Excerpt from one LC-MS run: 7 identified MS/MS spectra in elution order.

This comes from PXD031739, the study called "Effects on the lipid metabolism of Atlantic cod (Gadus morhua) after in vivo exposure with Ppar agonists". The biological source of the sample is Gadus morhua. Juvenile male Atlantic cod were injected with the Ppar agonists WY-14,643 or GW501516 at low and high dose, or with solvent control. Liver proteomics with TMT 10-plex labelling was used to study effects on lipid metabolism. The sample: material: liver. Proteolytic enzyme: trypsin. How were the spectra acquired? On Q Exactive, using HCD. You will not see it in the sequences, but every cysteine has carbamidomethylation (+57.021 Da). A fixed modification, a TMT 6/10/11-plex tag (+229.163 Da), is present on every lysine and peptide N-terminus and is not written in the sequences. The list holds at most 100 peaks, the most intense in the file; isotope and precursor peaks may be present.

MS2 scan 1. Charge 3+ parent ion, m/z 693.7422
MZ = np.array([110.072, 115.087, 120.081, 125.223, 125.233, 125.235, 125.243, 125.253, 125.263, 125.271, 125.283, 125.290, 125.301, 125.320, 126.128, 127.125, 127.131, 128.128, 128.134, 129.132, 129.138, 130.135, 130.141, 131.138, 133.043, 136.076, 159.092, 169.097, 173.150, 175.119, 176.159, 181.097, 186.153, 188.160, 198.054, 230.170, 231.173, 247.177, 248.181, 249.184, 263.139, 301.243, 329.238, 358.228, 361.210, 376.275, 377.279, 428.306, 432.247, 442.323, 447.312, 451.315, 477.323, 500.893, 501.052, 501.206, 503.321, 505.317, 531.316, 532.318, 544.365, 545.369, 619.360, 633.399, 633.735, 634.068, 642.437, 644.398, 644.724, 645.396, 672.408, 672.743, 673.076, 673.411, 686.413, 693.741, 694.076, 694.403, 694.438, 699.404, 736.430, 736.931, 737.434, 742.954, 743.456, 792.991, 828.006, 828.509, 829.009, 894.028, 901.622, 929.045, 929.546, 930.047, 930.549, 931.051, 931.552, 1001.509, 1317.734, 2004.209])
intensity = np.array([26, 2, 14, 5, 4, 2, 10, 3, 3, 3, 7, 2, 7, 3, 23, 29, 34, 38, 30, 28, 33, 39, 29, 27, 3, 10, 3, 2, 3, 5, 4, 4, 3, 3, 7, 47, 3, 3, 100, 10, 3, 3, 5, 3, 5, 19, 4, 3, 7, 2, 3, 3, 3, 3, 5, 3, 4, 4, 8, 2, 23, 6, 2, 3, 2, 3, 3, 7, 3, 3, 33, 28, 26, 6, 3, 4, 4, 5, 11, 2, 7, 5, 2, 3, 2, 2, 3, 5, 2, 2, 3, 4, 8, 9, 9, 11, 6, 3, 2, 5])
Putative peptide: MAVLM(+15.99)CNLKPAK (very high, 99%)
Molecular formula: C83[13C]12H166N19[15N]3O22S3
Theoretical neutral mass: 2078.2023 Da
Annotated peaks: y1 = 376.28 | y2 = 447.31 | y3 = 544.37 | y4 = 901.62 | y4^2 = 451.32 | b1 = 361.21 | b2 = 432.25 | b3 = 531.32 | b4 = 644.40 | b7-64 = 1001.51 | a3 = 503.32 | p-64^3 = 672.41 | p^3 = 693.74 | immonium C(cam) = 133.04 | intact tag = 230.17 | reporter ion = 126.13 | reporter ion = 127.13 | reporter ion = 127.13 | reporter ion = 128.13 | reporter ion = 128.13 | reporter ion = 129.13 | reporter ion = 129.14 | reporter ion = 130.14 | reporter ion = 130.14 | reporter ion = 131.14 | intact tag iso1 = 231.17 | y1 iso1 = 377.28 | b3 iso1 = 532.32 | y3 iso1 = 545.37 | b4 iso1 = 645.40 | p-64^3 iso1 = 672.74 | p-64^3 iso2 = 673.08 | p-64^3 iso3 = 673.41 | p^3 iso1 = 694.08

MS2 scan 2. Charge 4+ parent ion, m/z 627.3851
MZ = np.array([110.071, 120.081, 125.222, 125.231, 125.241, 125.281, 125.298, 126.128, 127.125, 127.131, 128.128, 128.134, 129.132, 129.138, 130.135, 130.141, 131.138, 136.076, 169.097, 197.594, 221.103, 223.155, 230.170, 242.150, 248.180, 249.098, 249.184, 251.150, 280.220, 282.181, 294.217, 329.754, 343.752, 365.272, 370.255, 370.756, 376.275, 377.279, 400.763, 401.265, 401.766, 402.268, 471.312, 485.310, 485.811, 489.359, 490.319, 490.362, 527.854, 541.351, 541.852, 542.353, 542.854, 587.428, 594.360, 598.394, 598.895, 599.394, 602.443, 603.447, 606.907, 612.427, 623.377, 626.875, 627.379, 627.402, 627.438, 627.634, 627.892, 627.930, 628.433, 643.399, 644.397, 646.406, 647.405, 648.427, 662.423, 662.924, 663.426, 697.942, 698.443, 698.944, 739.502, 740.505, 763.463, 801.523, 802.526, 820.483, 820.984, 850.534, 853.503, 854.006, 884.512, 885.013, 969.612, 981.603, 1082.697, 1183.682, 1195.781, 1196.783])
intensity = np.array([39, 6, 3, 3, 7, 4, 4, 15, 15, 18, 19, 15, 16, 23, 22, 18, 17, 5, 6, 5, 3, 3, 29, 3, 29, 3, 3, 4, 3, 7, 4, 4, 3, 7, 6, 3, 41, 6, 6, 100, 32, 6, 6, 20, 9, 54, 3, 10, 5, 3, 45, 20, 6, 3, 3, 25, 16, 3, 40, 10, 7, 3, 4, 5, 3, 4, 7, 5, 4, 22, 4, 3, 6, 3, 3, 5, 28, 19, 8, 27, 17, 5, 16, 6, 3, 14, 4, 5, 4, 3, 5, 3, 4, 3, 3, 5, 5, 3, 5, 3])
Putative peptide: KVDPALLQAMNQHLIK (very high, 99%)
Molecular formula: C105[13C]12H199N26[15N]3O28S
Theoretical neutral mass: 2505.5074 Da
Annotated peaks: y1 = 376.28 | y2 = 489.36 | y3 = 602.44 | y4 = 739.50 | y4^2 = 370.26 | y6 = 981.60 | y8 = 1183.68 | y13^2 = 853.50 | b1 = 587.43 | b1^2 = 294.22 | b2^2 = 343.75 | b3 = 801.52 | b3^2 = 401.27 | b5 = 969.61 | b5^2 = 485.31 | b6 = 1082.70 | b6^2 = 541.85 | b7 = 1195.78 | b7^2 = 598.39 | b8^2 = 662.42 | b9^2 = 697.94 | b10^2 = 763.46 | b11^2 = 820.48 | b12^2 = 884.51 | y5-17 = 850.53 | p^4 = 627.38 | PA internal = 169.10 | HL-28 internal = 223.16 | LQ internal = 242.15 | HL internal = 251.15 | PAL internal = 282.18 | PALLQA internal = 594.36 | immonium H = 110.07 | intact tag = 230.17 | reporter ion = 126.13 | reporter ion = 127.13 | reporter ion = 127.13 | reporter ion = 128.13 | reporter ion = 128.13 | reporter ion = 129.13 | reporter ion = 129.14 | reporter ion = 130.14 | reporter ion = 130.14 | reporter ion = 131.14 | y4^2 iso1 = 370.76 | y1 iso1 = 377.28 | b3^2 iso1 = 401.77 | b3^2 iso2 = 402.27 | b5^2 iso1 = 485.81 | y2 iso1 = 490.36 | b6^2 iso1 = 542.35 | b6^2 iso2 = 542.85 | b7^2 iso1 = 598.90 | b7^2 iso2 = 599.39 | y3 iso1 = 603.45 | p^4 iso1 = 627.63 | b8^2 iso1 = 662.92 | b8^2 iso2 = 663.43 | b9^2 iso1 = 698.44 | b9^2 iso2 = 698.94 | y4 iso1 = 740.51 | b3 iso1 = 802.53 | b11^2 iso1 = 820.98 | y13^2 iso1 = 854.01 | b12^2 iso1 = 885.01 | b7 iso1 = 1196.78

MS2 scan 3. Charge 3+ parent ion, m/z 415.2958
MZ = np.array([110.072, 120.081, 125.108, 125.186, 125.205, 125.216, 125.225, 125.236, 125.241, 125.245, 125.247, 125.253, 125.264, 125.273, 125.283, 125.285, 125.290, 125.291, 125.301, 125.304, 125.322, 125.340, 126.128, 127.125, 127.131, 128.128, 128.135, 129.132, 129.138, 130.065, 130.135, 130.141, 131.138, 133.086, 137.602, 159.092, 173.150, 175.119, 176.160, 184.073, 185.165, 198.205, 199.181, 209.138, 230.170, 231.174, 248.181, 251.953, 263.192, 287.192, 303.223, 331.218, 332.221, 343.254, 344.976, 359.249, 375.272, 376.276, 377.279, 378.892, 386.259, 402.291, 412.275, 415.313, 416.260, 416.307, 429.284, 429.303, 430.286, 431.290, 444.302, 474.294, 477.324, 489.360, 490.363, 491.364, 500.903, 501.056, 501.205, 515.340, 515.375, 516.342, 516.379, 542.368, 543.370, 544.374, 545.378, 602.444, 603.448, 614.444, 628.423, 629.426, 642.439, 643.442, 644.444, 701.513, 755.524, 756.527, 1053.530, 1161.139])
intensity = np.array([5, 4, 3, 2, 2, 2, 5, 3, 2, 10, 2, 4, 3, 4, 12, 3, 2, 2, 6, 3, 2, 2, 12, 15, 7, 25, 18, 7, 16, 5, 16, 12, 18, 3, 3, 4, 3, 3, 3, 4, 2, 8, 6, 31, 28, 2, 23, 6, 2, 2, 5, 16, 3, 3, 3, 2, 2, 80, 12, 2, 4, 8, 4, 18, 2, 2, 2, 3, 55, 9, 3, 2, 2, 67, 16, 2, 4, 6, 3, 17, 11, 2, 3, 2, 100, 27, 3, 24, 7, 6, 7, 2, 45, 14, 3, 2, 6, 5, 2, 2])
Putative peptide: TVLVILK (very high, 99%)
Molecular formula: C54[13C]8H112N10[15N]2O13
Theoretical neutral mass: 1242.8681 Da
Annotated peaks: y1 = 376.28 | y2 = 489.36 | y3 = 602.44 | y4 = 701.51 | b1 = 331.22 | b2 = 430.29 | b3 = 543.37 | b4 = 642.44 | b5 = 755.52 | y1-17 = 359.25 | b2-18 = 412.28 | a1 = 303.22 | a2 = 402.29 | a3 = 515.38 | a4 = 614.44 | intact tag = 230.17 | reporter ion = 126.13 | reporter ion = 127.13 | reporter ion = 127.13 | reporter ion = 128.13 | reporter ion = 128.14 | reporter ion = 129.13 | reporter ion = 129.14 | reporter ion = 130.14 | reporter ion = 130.14 | reporter ion = 131.14 | intact tag iso1 = 231.17 | b1 iso1 = 332.22 | y1 iso1 = 377.28 | b2 iso1 = 431.29 | y2 iso1 = 490.36 | y2 iso2 = 491.36 | a3 iso1 = 516.38 | b3 iso1 = 544.37 | b3 iso2 = 545.38 | y3 iso1 = 603.45 | b4 iso1 = 643.44 | b4 iso2 = 644.44 | b5 iso1 = 756.53

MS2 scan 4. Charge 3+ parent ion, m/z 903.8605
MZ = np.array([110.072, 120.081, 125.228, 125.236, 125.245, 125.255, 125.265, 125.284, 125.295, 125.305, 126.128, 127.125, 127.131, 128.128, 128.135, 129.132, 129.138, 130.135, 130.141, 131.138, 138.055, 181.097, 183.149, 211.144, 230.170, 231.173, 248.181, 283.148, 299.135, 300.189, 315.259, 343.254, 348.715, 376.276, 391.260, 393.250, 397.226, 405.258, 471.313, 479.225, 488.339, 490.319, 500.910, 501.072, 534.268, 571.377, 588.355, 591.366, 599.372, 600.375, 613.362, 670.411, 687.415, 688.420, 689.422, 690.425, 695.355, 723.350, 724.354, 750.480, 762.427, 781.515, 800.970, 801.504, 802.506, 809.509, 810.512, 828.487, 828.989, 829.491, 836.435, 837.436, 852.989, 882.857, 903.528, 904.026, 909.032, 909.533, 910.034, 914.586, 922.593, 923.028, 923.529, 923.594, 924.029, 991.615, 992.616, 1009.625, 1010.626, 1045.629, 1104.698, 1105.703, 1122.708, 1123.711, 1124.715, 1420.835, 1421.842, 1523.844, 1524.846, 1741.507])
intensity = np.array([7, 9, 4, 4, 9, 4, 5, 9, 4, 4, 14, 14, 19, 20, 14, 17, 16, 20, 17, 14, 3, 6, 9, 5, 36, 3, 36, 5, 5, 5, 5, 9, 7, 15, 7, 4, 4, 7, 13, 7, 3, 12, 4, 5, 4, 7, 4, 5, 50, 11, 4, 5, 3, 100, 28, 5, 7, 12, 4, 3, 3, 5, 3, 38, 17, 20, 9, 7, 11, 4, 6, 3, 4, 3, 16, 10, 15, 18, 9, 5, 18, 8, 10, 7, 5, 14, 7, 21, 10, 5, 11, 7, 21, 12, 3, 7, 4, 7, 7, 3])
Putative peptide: LQQPIISLPSGGPM(+15.99)MLIPTNK (high, 85%)
Molecular formula: C116[13C]8H211N27[15N]2O33S2
Theoretical neutral mass: 2708.5375 Da
Annotated peaks: y1 = 376.28 | y2 = 490.32 | y3 = 591.37 | y4 = 688.42 | y5 = 801.50 | y6 = 914.59 | y7 = 1045.63 | b1 = 343.25 | b2 = 471.31 | b3 = 599.37 | b5 = 809.51 | b6 = 922.59 | b7 = 1009.63 | b8 = 1122.71 | b12 = 1420.84 | y4-18 = 670.41 | y13-64 = 1523.84 | b7-18 = 991.62 | b8-18 = 1104.70 | a1 = 315.26 | a3 = 571.38 | a5 = 781.52 | PI-28 internal = 183.15 | PI internal = 211.14 | PSGG internal = 299.14 | intact tag = 230.17 | reporter ion = 126.13 | reporter ion = 127.13 | reporter ion = 127.13 | reporter ion = 128.13 | reporter ion = 128.14 | reporter ion = 129.13 | reporter ion = 129.14 | reporter ion = 130.14 | reporter ion = 130.14 | reporter ion = 131.14 | intact tag iso1 = 231.17 | b3 iso1 = 600.38 | y4 iso1 = 689.42 | y4 iso2 = 690.43 | y5 iso1 = 802.51 | b5 iso1 = 810.51 | b6 iso1 = 923.59 | b7-18 iso1 = 992.62 | b7 iso1 = 1010.63 | b8-18 iso1 = 1105.70 | b8 iso1 = 1123.71 | b8 iso2 = 1124.72 | b12 iso1 = 1421.84 | y13-64 iso1 = 1524.85

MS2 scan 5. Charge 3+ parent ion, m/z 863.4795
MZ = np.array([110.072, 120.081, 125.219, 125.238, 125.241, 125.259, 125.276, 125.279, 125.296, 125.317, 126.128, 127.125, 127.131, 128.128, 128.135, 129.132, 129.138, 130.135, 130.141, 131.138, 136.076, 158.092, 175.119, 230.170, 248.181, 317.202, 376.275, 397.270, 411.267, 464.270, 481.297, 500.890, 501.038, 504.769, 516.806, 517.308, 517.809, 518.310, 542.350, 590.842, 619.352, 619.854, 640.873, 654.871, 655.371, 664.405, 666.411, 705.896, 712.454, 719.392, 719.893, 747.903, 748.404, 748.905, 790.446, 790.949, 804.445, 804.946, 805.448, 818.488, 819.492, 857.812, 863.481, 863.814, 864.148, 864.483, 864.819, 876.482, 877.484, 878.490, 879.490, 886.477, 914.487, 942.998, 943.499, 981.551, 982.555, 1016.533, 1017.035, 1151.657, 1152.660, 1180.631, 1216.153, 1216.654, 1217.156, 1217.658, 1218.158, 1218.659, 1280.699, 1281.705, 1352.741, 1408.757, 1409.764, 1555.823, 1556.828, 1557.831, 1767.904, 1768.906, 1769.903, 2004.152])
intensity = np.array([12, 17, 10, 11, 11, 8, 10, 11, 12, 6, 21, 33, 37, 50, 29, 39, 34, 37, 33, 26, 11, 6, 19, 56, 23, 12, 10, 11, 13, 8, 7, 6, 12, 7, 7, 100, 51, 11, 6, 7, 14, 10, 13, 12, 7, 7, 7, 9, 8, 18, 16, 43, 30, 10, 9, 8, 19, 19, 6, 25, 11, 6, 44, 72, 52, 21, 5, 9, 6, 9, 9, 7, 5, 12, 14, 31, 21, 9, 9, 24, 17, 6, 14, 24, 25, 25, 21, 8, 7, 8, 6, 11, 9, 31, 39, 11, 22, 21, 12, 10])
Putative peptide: SFKPDFGAEGIYGGFLLGVR (very high, 99%)
Molecular formula: C117[13C]8H188N26[15N]2O31
Theoretical neutral mass: 2587.4204 Da
Annotated peaks: y1 = 175.12 | y8 = 818.49 | y9 = 981.55 | y11 = 1151.66 | y12 = 1280.70 | y14 = 1408.76 | y15 = 1555.82 | y17 = 1767.90 | b1 = 317.20 | b2 = 464.27 | b3^2 = 411.27 | b5^2 = 517.31 | b6^2 = 590.84 | b7^2 = 619.35 | b8^2 = 654.87 | b9^2 = 719.39 | b10^2 = 747.90 | b11^2 = 804.45 | b13^2 = 914.49 | b14^2 = 943.00 | b15^2 = 1016.53 | y1-17 = 158.09 | p^3 = 863.48 | immonium F = 120.08 | immonium Y = 136.08 | intact tag = 230.17 | reporter ion = 126.13 | reporter ion = 127.13 | reporter ion = 127.13 | reporter ion = 128.13 | reporter ion = 128.14 | reporter ion = 129.13 | reporter ion = 129.14 | reporter ion = 130.14 | reporter ion = 130.14 | reporter ion = 131.14 | b5^2 iso1 = 517.81 | b5^2 iso2 = 518.31 | b7^2 iso1 = 619.85 | b8^2 iso1 = 655.37 | b9^2 iso1 = 719.89 | b10^2 iso1 = 748.40 | b10^2 iso2 = 748.91 | b11^2 iso1 = 804.95 | b11^2 iso2 = 805.45 | y8 iso1 = 819.49 | p^3 iso1 = 863.81 | p^3 iso2 = 864.15 | p^3 iso3 = 864.48 | b14^2 iso1 = 943.50 | y9 iso1 = 982.56 | b15^2 iso1 = 1017.04 | y11 iso1 = 1152.66 | y12 iso1 = 1281.71 | y14 iso1 = 1409.76 | y15 iso1 = 1556.83 | y15 iso2 = 1557.83 | y17 iso1 = 1768.91 | y17 iso2 = 1769.90

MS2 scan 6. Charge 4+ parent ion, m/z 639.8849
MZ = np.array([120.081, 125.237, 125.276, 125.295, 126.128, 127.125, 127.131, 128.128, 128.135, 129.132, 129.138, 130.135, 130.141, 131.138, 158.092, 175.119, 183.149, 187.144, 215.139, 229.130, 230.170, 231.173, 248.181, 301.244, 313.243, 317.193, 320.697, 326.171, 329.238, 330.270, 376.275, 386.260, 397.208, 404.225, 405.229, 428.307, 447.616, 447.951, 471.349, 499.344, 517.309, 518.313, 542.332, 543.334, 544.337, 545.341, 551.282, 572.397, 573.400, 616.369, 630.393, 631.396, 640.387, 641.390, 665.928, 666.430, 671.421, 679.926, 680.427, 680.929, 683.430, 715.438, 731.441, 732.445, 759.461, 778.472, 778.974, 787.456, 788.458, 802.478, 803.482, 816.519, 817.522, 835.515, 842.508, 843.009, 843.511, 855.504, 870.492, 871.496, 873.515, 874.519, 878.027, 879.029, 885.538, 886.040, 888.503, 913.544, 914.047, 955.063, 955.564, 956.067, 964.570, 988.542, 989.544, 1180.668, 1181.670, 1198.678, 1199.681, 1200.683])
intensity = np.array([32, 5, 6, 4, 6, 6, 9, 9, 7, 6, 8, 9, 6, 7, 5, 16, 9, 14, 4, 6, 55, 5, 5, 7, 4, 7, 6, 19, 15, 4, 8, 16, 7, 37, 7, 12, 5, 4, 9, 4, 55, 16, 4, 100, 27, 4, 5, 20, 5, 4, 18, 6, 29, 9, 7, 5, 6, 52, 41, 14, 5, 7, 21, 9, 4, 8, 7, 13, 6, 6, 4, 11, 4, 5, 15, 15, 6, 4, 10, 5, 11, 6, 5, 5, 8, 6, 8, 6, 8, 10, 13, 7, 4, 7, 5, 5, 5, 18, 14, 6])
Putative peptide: VVDPFTIKPLDAATILSAAR (very high, 99%)
Molecular formula: C112[13C]8H200N26[15N]2O32
Theoretical neutral mass: 2555.5093 Da
Annotated peaks: y1 = 175.12 | y3 = 317.19 | y4 = 404.23 | y5 = 517.31 | y6 = 630.39 | y7 = 731.44 | y8 = 802.48 | y9 = 873.52 | y10 = 988.54 | y12 = 1198.68 | y13^2 = 778.47 | y15^2 = 885.54 | b1 = 329.24 | b2 = 428.31 | b3 = 543.33 | b5 = 787.46 | b6 = 888.50 | b8^2 = 679.93 | b11^2 = 842.51 | b12^2 = 878.03 | b13^2 = 913.54 | y1-17 = 158.09 | y2-17 = 229.13 | y9-18 = 855.50 | y12-18 = 1180.67 | b6-18 = 870.49 | b14-18^2 = 955.06 | a1 = 301.24 | a5 = 759.46 | TI-28 internal = 187.14 | TI internal = 215.14 | PLD internal = 326.17 | PLDA internal = 397.21 | IK internal = 471.35 | TIK internal = 572.40 | KPLD internal = 683.43 | PFTIK internal = 816.52 | immonium F = 120.08 | intact tag = 230.17 | reporter ion = 126.13 | reporter ion = 127.13 | reporter ion = 127.13 | reporter ion = 128.13 | reporter ion = 128.14 | reporter ion = 129.13 | reporter ion = 129.14 | reporter ion = 130.14 | reporter ion = 130.14 | reporter ion = 131.14 | intact tag iso1 = 231.17 | y4 iso1 = 405.23 | y5 iso1 = 518.31 | b3 iso1 = 544.34 | b3 iso2 = 545.34 | TIK internal iso1 = 573.40 | y6 iso1 = 631.40 | b8^2 iso1 = 680.43 | b8^2 iso2 = 680.93 | y7 iso1 = 732.45 | y13^2 iso1 = 778.97 | b5 iso1 = 788.46 | y8 iso1 = 803.48 | PFTIK internal iso1 = 817.52 | b11^2 iso1 = 843.01 | b11^2 iso2 = 843.51 | b6-18 iso1 = 871.50 | y9 iso1 = 874.52 | y15^2 iso1 = 886.04 | b13^2 iso1 = 914.05 | b14-18^2 iso1 = 955.56 | b14-18^2 iso2 = 956.07 | y10 iso1 = 989.54 | y12-18 iso1 = 1181.67 | y12 iso1 = 1199.68 | y12 iso2 = 1200.68

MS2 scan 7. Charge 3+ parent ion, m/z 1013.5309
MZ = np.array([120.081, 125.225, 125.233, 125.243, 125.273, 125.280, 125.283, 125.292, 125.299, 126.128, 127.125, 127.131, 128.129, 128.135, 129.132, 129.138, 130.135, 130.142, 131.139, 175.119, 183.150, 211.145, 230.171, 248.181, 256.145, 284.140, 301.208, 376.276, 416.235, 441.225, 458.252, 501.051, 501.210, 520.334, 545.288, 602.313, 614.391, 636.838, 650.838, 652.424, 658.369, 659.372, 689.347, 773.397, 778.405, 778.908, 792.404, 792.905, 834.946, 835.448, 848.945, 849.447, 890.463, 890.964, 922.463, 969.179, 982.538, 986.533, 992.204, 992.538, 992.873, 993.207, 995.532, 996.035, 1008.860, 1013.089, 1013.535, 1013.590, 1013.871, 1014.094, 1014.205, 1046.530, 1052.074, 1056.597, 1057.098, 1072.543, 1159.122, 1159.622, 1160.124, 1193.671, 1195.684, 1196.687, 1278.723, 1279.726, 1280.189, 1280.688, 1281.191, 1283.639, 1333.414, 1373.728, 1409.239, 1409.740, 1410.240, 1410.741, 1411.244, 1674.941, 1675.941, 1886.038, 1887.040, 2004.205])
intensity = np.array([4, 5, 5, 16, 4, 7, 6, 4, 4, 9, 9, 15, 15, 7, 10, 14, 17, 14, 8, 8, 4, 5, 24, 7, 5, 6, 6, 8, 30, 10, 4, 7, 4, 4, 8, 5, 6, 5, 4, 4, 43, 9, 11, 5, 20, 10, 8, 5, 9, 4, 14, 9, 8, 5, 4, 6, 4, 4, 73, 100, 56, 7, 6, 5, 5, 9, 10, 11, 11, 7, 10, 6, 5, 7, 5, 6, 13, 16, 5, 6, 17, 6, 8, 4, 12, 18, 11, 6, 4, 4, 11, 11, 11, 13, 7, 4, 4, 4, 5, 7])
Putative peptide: ADWSPFRPNPWLM(+15.99)PLLVDLSPWR (very high, 99%)
Molecular formula: C142[13C]4H213N34[15N]O34S
Theoretical neutral mass: 3037.5839 Da
Annotated peaks: y1 = 175.12 | y3 = 458.25 | y4 = 545.29 | y5 = 658.37 | y6 = 773.40 | y10 = 1195.68 | b1 = 301.21 | b2 = 416.24 | b3 = 602.31 | b4 = 689.35 | b9^2 = 650.84 | b11^2 = 792.40 | b12^2 = 848.95 | b13^2 = 922.46 | y3-17 = 441.23 | y11-64 = 1278.72 | y14-64 = 1674.94 | y16-64 = 1886.04 | b7-17 = 1072.54 | b9-17 = 1283.64 | p-64^3 = 992.20 | p^3 = 1013.54 | immonium F = 120.08 | intact tag = 230.17 | reporter ion = 126.13 | reporter ion = 127.13 | reporter ion = 127.13 | reporter ion = 128.13 | reporter ion = 128.14 | reporter ion = 129.13 | reporter ion = 129.14 | reporter ion = 130.14 | reporter ion = 130.14 | reporter ion = 131.14 | y5 iso1 = 659.37 | b11^2 iso1 = 792.91 | b12^2 iso1 = 849.45 | p-64^3 iso1 = 992.54 | p-64^3 iso2 = 992.87 | p-64^3 iso3 = 993.21 | p^3 iso1 = 1013.87 | p^3 iso2 = 1014.21 | y10 iso1 = 1196.69 | y11-64 iso1 = 1279.73 | y14-64 iso1 = 1675.94 | y16-64 iso1 = 1887.04